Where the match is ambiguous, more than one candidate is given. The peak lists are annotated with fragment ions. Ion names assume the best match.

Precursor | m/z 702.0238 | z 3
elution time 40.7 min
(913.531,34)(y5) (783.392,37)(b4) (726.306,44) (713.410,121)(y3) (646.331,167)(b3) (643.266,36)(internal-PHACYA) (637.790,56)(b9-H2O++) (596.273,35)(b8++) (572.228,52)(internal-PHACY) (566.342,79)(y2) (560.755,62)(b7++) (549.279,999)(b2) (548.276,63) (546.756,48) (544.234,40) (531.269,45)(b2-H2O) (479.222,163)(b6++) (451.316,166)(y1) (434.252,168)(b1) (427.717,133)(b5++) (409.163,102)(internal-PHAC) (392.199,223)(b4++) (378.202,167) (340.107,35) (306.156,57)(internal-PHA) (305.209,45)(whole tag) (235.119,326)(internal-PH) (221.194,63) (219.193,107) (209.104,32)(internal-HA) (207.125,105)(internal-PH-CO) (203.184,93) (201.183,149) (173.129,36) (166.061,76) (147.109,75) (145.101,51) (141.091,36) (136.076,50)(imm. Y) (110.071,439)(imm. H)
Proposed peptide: [iTRAQ8plex]-EDPHACYATVFDK[iTRAQ8plex]
Confidence: very strong
Also possible: none in contention
Monoisotopic mass: 2103.0556 Da; Precursor error: -2.9 ppm; Matched intensity: 78%; Bonds covered: 11 of 12; Observed mass: 2103.050 Da; Residues the ladder does not order: T9-V10

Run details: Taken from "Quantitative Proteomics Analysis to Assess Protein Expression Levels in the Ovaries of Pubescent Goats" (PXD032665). The sample analysed here came from Capra hircus. Digest: trypsin. The instrument used was Q Exactive HF.